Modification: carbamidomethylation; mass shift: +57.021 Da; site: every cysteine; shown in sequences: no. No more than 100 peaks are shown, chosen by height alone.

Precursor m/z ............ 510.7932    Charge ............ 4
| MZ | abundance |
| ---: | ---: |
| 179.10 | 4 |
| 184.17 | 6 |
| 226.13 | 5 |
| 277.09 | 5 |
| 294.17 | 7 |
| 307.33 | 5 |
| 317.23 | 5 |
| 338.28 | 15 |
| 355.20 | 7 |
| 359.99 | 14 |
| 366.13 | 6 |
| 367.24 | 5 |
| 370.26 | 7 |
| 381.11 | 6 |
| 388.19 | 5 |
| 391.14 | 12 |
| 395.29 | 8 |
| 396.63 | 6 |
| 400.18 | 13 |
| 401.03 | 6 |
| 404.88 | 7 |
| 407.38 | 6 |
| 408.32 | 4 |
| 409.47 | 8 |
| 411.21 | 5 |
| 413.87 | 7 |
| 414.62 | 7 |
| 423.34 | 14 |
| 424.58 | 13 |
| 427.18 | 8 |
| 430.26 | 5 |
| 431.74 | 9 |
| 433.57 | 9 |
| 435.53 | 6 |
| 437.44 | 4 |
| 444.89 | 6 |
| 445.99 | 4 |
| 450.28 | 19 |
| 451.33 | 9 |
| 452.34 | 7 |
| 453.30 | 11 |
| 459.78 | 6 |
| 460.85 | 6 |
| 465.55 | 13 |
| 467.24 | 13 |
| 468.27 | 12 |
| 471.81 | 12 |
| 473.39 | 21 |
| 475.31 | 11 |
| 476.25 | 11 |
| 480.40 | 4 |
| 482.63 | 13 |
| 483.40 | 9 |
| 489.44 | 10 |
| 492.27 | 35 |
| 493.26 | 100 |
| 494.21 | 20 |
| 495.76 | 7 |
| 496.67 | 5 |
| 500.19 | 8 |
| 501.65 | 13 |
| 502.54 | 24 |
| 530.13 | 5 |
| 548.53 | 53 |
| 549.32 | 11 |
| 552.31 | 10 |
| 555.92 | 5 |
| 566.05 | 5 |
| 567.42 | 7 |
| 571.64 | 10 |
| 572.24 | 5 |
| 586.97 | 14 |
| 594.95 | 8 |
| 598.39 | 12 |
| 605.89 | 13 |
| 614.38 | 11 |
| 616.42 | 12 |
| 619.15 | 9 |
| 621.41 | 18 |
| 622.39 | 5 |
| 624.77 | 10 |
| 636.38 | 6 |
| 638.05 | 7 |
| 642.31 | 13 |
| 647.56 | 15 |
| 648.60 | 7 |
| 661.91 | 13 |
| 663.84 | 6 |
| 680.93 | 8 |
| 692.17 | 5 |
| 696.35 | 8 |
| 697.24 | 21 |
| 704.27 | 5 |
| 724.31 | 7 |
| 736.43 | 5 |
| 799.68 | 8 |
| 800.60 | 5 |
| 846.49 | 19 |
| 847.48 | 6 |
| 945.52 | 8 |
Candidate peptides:
#1 APPSFFAQVPQAPPVLVFK [90%]
Matched intensity: 17%
Backbone bonds with an ion: 5 of 18
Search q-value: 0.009
Protein match: Aspartate aminotransferase, cytoplasmic (Got1, P13221)
Order taken from the database: A1-F6, A7-Q8, Q11-A12, P13-K19
Marked peaks:
mz,ion
473.39,b9^2+
489.44,y4-NH3
500.19,y9^2+
548.53,y10^2+
621.41,b12^2+
647.56,b6
648.60,b6 iso1
799.68,y7
800.60,y7 iso1
846.49,b8
847.48,b8 iso1
945.52,b9

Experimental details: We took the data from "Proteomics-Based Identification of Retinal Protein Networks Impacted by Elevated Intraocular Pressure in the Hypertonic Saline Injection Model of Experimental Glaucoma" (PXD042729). Material from Rattus norvegicus was analysed. Conditions of this sample: strain: Brown Norway; material: retina; health: ocular hypertension; treatment: hypertonic saline episcleral vein injection; time: 3 weeks after ocular hypertension. Enzyme used for proteolysis: trypsin. Acquired on LTQ Orbitrap Velos. Expect fragment mass errors of up to 0.5 m/z.